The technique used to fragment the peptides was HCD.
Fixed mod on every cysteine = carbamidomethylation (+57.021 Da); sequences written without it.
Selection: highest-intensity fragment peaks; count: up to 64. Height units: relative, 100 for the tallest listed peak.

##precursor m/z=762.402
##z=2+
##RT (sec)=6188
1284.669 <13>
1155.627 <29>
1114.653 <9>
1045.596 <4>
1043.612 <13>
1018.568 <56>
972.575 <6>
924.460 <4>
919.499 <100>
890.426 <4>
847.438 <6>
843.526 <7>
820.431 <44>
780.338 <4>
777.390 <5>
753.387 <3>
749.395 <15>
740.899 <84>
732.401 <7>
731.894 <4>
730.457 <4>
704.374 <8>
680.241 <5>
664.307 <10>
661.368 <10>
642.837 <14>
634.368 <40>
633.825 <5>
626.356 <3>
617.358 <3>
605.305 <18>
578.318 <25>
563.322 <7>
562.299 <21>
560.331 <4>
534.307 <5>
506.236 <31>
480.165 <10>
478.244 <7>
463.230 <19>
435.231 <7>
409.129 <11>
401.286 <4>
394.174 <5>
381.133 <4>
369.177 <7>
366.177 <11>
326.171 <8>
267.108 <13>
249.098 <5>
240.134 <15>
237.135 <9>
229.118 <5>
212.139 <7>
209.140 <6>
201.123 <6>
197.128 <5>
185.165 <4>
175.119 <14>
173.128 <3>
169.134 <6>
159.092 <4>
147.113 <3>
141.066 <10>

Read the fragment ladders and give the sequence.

Neutral mass 1522.789 Da (precursor m/z 762.402, 2+).

The y-ion series, read from the C-terminus, with a start of 19.018 (water plus a proton):
y1 175.119: +156.101 = R
y(n) 634.368: +459.249 = an open gap
y(n) 749.395: +115.027 = D
y(n) 820.431: +71.036 = A
y(n) 919.499: +99.068 = V
y(n) 1018.568: +99.069 = V
y(n) 1155.627: +137.059 = H
y(n) 1284.669: +129.042 = E
Gap from the last y ion to MH+: 239.13 = an open gap

b ions, from the N-terminus, starting at a proton (1.007):
b1 141.066: +140.059 = P with the terminal +43.01
b2 240.134: +99.068 = V
b3 369.177: +129.043 = E
b4 506.236: +137.059 = H
b5 605.305: +99.069 = V
b6 704.374: +99.069 = V

Putting the steps together: [+43.0058]-PVEHVVAD<gap 459.249>R. This is not a full sequence.

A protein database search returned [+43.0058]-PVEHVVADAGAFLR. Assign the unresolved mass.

AGAFL accounts for the 459.249 gap (calc. 459.248).
Calculated mass 1522.789 Da; observed 1522.789 Da.

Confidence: secure
Fragment assignments: 919.499 is y9; 1018.568 is y10; 820.431 is y8; 634.368 is y6; 506.236 is b4; 1155.627 is y11; 578.318 is y11++; 605.305 is b5; 749.395 is y7; 240.134 is b2; 175.119 is y1; 642.837 is y12++; 267.108 is int(EH); 1284.669 is y12; 366.177 is int(VEH); 141.066 is b1; 237.135 is int(HV); 704.374 is b6; 369.177 is b3; 212.139 is a2; 478.244 is a4; 201.123 is int(VE-CO); 209.140 is int(HV-CO); 249.098 is int(EH-H2O); 229.118 is int(VE)